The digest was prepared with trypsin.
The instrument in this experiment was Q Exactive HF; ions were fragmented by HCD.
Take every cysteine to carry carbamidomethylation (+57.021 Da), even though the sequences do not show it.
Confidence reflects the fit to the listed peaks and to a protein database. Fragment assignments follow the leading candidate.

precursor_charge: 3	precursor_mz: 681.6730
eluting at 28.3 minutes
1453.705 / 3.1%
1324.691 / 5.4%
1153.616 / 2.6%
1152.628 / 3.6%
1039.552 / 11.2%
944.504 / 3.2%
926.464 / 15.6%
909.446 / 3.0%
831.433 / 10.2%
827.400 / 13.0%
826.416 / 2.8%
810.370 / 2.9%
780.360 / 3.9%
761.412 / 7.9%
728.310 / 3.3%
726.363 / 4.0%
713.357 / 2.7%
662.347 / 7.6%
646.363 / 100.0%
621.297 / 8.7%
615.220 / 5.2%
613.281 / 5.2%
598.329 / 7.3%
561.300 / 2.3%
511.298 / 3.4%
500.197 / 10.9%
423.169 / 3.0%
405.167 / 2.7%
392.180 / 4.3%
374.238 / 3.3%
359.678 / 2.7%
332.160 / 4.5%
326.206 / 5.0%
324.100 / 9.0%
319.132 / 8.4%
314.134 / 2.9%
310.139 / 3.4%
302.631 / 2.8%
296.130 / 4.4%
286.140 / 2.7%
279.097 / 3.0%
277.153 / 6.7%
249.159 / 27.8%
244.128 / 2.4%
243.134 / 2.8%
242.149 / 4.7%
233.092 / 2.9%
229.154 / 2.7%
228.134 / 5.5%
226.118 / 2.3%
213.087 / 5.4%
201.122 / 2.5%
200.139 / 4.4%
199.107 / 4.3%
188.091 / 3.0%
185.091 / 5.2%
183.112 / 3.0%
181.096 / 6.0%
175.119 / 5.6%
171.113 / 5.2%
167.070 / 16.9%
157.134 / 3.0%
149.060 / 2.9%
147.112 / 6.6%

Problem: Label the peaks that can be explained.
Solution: a2 (249.159); y8 (926.464); y7 (827.400); y9 (1039.552); internal-PTEGD (500.197); y5 (598.329); b2 (277.153); y1 (147.112); y12 (1324.691); internal-PTEGDI (613.281); b3 (392.180); y10 (1152.628); y4 (511.298); y3 (374.238); y8-NH3 (909.446); y7-NH3 (810.370); internal-DPT (314.134); y15 2+ (826.416); internal-GDI (286.140); y6 (713.357)

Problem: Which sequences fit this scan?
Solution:
- LYDPTEGDIIVNDSHNLK: very high

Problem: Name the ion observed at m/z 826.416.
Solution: The ion y15 2+ accounts for m/z 826.416: the last 15 residues (PTEGDIIVNDSHNLK), charge 2+.